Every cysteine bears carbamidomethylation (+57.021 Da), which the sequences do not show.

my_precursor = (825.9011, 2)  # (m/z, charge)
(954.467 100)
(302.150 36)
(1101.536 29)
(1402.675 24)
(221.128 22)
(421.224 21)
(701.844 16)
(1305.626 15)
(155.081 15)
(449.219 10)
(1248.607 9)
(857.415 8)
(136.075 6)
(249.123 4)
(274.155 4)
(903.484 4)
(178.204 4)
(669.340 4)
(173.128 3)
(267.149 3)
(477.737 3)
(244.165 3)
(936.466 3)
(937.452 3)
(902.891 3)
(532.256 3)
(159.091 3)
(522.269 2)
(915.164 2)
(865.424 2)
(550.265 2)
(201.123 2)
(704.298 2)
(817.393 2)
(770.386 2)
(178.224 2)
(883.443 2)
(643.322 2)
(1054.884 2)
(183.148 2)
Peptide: TFPGFFPSTFREFA (very strong)
Modifications: none; Chemical formula: C82H107N17O20; Precursor mass error: -0.1 ppm; Matched intensity: 81%; Precursor neutral mass: 1649.788 Da; Specificity: one end was not made by the enzyme; Stretches of unproven order: T1-F2, E12-A14
Assigned peaks: y4 (522.27) | y5 (669.34) | y6 (770.39) | y7 (857.42) | y8 (954.47) | y8^2 (477.74) | y9 (1101.54) | y10 (1248.61) | y11 (1305.63) | y12 (1402.68) | y12^2 (701.84) | b2 (249.12) | b5 (550.27) | b11^2 (643.32) | y8-18 (936.47) | b5-18 (532.26) | a2 (221.13) | parent-17^2 (817.39) | internal PG (155.08) | internal FPG (302.15) | internal FPGF (449.22)

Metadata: Sample: Macaca mulatta. Experimental condition: material: depleted plasma; health: cortical injury of primary motor cortex; time: 14 days after injury (before second infusion). The protease used was trypsin. Acquired on Orbitrap Fusion Lumos with HCD.